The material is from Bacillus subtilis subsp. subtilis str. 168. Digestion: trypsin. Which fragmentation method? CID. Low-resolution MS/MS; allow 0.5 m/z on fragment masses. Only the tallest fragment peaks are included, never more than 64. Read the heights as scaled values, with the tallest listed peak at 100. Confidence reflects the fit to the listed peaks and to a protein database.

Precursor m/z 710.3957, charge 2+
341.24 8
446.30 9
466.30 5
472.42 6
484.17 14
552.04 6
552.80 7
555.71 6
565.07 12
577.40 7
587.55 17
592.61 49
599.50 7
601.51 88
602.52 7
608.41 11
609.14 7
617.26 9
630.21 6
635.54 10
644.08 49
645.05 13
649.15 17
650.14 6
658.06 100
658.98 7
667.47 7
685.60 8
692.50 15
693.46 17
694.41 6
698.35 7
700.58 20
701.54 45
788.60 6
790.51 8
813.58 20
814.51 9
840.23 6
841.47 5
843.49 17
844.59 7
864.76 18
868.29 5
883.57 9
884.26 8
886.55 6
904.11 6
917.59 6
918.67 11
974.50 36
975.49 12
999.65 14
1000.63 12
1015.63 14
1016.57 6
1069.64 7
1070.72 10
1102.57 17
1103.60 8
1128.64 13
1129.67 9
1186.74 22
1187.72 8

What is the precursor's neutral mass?
1418.777 Da, where the mass equals 2 times (m/z − 1.00728).

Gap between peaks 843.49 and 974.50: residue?
They sit 131.01 apart, and that matches methionine (M) (residue mass 131.04).

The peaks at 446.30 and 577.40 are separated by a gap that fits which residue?
The peaks are 131.10 apart, matching methionine (M) with residue mass 131.04.

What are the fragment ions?
  446.30 y4
  577.40 y5
  790.51 y7
  918.67 y8
  552.80 y10++
  617.26 y11++
  630.21 b6
  843.49 b8
  974.50 b9
  1102.57 b10
  601.51 b11++
  999.65 y9-H2O
  484.17 b5-H2O
  658.06 b12++ or y12-H2O++
  701.54 precursor-H2O++
  844.59 b8 13C
  975.49 b9 13C
  1103.60 b10 13C

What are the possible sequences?
- SVESVKNVMKVLS 99%

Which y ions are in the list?
y4, y5, y7, y8, y10 and y11.